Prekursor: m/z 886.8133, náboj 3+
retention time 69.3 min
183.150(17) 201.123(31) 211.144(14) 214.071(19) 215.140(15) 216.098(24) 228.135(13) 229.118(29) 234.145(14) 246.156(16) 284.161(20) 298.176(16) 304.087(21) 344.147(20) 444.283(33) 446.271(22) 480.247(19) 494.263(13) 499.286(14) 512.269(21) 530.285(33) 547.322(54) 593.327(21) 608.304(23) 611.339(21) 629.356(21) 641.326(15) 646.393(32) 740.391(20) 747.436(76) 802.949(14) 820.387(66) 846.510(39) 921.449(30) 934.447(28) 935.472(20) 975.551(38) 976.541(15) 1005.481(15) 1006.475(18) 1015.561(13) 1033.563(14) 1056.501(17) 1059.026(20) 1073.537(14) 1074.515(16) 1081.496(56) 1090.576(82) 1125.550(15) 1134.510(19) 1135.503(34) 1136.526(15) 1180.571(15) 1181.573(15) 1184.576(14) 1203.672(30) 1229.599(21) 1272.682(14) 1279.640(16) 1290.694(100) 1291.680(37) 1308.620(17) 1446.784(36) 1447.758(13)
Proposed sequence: VTTIDVPLSASQGVSLDEVTVTTVAR, probability 0.99
PTMs: none; Elemental formula: C114H196N30O42; Precursor error: +2.2 ppm; Bonds covered: 14 of 25; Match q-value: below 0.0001; Observed mass: 2657.418 Da; Order not shown by the fragments: V1-T2, T3-D5, P7-Q12, G13-V14, T23-V24, A25-R26
Fragment annotation: internal-PL-CO = 183.150, b(2) = 201.123, internal-PL = 211.144, internal-TI = 215.140, internal-SQ = 216.098, internal-ID = 229.118, y(2) = 246.156, b(3)-H2O = 284.161, internal-PLS = 298.176, internal-DEV = 344.147, y(4) = 446.271, b(5)-H2O = 512.269, b(5) = 530.285, y(5) = 547.322, y(11)-H2O^2 = 593.327, b(6)-H2O = 611.339, b(6) = 629.356, y(6) = 646.393, y(7) = 747.436, y(8) = 846.510, y(9) = 975.551, y(20)^2 = 1015.561, y(10)-NH3 = 1073.537, y(10) = 1090.576, y(11) = 1203.672, y(12)-H2O = 1272.682, y(12) = 1290.694, y(14) = 1446.784

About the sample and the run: The sample under study is from Maribacter sp. MAR_2009_72. Recorded for this sample: strain: MAR_2009_72 (DSM 29384); material: cells; medium: HaHa_100V with 0.3 g/L casamino acids; treatment: galactose; dose: 2 g/L; time: harvest at OD600 0.25. The peptides result from digestion with trypsin. Spectra from Q Exactive HF, fragmentation method HCD.